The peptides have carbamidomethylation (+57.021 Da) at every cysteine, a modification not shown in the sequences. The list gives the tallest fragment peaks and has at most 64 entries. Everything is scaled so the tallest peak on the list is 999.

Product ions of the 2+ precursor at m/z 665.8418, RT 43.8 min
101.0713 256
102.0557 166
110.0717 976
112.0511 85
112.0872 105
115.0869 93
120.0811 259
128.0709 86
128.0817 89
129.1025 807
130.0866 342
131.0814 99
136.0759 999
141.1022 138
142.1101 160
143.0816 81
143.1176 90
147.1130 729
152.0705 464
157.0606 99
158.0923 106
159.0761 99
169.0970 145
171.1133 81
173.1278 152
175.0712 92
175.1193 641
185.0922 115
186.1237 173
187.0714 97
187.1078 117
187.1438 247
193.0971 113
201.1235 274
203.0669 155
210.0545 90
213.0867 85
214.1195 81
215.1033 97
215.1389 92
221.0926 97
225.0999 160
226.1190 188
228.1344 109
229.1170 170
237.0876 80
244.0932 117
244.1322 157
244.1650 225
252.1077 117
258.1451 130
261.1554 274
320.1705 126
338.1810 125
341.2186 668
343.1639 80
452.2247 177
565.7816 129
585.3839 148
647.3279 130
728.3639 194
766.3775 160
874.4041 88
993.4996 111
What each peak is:
147.11	y1
261.16	y2
766.38	y6
993.50	y8
565.78	y9²⁺
201.12	b2
338.18	b3
452.22	b4
728.36	b6
129.10	y1-H2O
130.09	y1-NH3
244.13	y2-NH3
320.17	b3-H2O
173.13	a2
101.07	immonium Q
110.07	immonium H
136.08	immonium Y
Likeliest peptide: LSHNIYQDVNK, probability 0.99
Chemical formula: C58H91N17O19; Calculated monoisotopic mass: 1329.6677 Da; Precursor mass error: +1.0 ppm; Intensity explained: 46%; From protein: Phosphoinositide phospholipase C (plc-4, Q21754); Organism: Caenorhabditis elegans; Precursor neutral mass: 1329.669 Da; Stretches of unproven order: L1-S2, Q7-V9

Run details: Species listed for the study: Caenorhabditis elegans and Homo sapiens. Digestion: trypsin. MS/MS on Q Exactive HF, fragmentation by HCD.